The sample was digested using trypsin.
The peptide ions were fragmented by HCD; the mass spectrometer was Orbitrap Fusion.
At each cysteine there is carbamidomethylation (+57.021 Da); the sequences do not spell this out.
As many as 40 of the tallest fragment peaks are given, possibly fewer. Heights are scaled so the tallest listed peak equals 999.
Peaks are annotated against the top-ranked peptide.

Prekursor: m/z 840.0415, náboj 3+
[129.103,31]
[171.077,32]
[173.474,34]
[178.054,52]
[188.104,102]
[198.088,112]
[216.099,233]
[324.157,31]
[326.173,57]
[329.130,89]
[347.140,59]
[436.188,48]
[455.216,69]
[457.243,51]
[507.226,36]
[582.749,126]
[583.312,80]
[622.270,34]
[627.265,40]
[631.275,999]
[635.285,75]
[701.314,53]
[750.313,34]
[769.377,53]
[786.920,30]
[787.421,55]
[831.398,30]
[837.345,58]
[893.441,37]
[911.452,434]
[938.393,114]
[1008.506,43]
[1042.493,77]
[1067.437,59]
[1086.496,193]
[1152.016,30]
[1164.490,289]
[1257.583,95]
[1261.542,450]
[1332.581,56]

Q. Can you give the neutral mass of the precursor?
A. A neutral mass of 2517.103 Da follows from (m/z − 1.00728) × 3.

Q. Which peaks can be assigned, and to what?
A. 129.10 (y1-H2O), 188.10 (a2), 198.09 (b2-H2O), 216.10 (b2), 324.16 (int(PPE)), 326.17 (int(PLD)), 329.13 (b3-H2O), 347.14 (b3), 436.19 (y3), 455.22 (int(PLDE)), 507.23 (y4), 582.75 (y10^2), 583.31 (int(PLDEK)), 622.27 (y11-H2O^2), 627.27 (int(PPETSD)), 631.28 (y11^2), 635.29 (y5), 750.31 (y6), 837.35 (y7), 938.39 (y8), 1067.44 (y9), 1086.50 (y20^2), 1152.02 (y21^2), 1164.49 (y10), 1257.58 (b12), 1261.54 (y11), 1332.58 (y12)

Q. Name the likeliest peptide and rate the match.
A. NTMPLDEKGEAAPPETSDQACEK
Confidence: 99%
Other candidates: n/a

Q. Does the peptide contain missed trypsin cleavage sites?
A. The missed-cleavage count is 1, with no cut after K8.